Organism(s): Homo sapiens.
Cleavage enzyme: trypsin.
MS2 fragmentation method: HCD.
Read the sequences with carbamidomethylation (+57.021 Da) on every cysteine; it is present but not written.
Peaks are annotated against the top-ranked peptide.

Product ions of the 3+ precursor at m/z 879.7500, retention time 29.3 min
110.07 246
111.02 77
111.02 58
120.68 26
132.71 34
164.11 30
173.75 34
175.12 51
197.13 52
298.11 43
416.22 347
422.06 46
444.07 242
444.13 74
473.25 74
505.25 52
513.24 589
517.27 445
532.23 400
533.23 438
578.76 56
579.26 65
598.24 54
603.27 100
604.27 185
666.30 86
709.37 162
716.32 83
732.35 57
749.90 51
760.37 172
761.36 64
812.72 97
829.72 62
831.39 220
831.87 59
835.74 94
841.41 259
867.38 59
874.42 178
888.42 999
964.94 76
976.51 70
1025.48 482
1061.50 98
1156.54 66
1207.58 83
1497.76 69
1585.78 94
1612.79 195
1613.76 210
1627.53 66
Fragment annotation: imm(H) (110.07) | y1 (175.12) | PV internal (197.13) | y4 (416.22) | b5 (513.24) | y5 (517.27) | y11++ (578.76) | y11++ isotope (579.26) | b7 (709.37) | y14++ (716.32) | b15-H2O++ (732.35) | y7 (760.37) | y8 (831.39) | y25+++ (841.41) | y9 (888.42) | y19++ (964.94) | b10 (976.51) | y10 (1025.48) | b16 (1612.79)
Peptide: DSPGRPVPVATETSSMHGANETPSGR, probability 90%
Modified residues: none | Formula: C107H173N35O41S | Share of listed intensity explained: 58% | Backbone bonds with an ion: 13 of 25